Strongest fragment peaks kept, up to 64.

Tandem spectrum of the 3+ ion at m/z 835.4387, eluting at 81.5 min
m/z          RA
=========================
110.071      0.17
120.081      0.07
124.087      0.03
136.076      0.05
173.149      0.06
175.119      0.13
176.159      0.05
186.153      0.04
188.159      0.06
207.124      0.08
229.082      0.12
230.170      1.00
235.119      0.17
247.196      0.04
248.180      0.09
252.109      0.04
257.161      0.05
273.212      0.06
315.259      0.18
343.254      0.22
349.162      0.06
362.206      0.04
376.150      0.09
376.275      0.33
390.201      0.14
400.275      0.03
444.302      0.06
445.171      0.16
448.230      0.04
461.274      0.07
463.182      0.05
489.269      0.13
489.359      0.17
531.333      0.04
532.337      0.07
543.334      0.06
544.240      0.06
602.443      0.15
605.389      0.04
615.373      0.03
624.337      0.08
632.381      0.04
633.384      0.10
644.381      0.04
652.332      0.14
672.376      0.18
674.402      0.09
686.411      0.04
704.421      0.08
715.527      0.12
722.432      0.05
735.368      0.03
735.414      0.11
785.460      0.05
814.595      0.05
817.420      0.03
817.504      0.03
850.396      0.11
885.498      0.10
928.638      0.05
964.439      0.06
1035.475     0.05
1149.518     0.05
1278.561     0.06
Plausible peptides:
1. (tmt)-C(cam)VYM(ox)DNANEPHNVIILK(tmt), probability 99%
Modifications: a TMT 6/10/11-plex tag on the N-terminus, carbamidomethylation on C1, oxidation on M4 and a TMT 6/10/11-plex tag on K17
Intensity explained: 52%
Order not shown by the fragments: M4-H11
Fragment assignments: tag ion at 230.170, y1 at 376.275, H immonium at 110.071, y2 at 489.359, y3 at 602.443, b1 at 390.201, b3 at 652.332, b2 at 489.269, y4 at 715.527, b5-CH4SO at 850.396, internal PHNVII at 674.402, a3 at 624.337, a2 at 461.274, b6-CH4SO at 964.439, internal PHN at 349.162, b9-CH4SO at 1278.561, y5 at 814.595, b8-CH4SO at 1149.518, y6 at 928.638, Y immonium at 136.076, b7-CH4SO at 1035.475, a1 at 362.206, internal PHNV at 448.230, b4-CH4SO at 735.368

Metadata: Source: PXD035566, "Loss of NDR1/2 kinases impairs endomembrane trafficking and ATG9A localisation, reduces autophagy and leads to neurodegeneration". Biological source: Mus musculus. Sample conditions: strain: C57BL/6J background; material: hippocampus; time: postnatal day 20; extract: total proteome (phospho-enrichment flow-through), high-pH reversed-phase fraction; tmt mix: 5 control and 5 Ndr1/2 double knockout hippocampi; fraction: high-pH fraction 4. The digest was prepared with trypsin. Instrument used: Orbitrap Eclipse. Fragmentation used: HCD.